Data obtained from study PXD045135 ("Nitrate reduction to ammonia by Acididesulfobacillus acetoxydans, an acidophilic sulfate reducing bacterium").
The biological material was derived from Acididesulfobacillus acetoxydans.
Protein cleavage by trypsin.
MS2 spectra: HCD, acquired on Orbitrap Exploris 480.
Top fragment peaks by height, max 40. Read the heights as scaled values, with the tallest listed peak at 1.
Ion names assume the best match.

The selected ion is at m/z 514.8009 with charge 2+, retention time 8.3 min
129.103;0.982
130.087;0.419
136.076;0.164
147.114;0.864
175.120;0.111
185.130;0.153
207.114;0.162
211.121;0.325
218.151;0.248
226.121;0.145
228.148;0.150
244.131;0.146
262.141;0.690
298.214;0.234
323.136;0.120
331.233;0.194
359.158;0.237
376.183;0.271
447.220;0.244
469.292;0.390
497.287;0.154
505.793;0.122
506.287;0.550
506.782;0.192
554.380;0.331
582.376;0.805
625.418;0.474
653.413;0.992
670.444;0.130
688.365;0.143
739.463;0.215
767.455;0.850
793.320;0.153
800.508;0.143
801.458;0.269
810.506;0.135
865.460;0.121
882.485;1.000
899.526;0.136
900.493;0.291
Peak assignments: 129.103 y1-H2O | 130.087 y1-NH3 | 147.114 y1 | 185.130 internal AL | 211.121 b2-NH3 | 228.148 b2 | 244.131 y2-H2O | 262.141 y2 | 359.158 y3-NH3 | 376.183 y3 | 447.220 y4 | 469.292 b5 | 505.793 precursor-H2O 2+ | 506.287 precursor-NH3 2+ | 554.380 a6 | 582.376 b6 | 625.418 a7 | 653.413 b7 | 688.365 y7 | 739.463 a8 | 767.455 b8 | 801.458 y8 | 865.460 b9-NH3 | 882.485 b9
Candidate: ARLGALANDK (0.99)
Calculated monoisotopic mass: 1027.5774 Da
Error: +9.5 ppm
Backbone bonds with an ion: 7 of 9
Source protein: CO dehydrogenase/acetyl-CoA synthase delta subunit (DEACI_1301, A0A8S0Y3A1)
Location: 234-243
Observed mass: 1027.587 Da
Order not shown by the fragments: A1-R2, G4-A5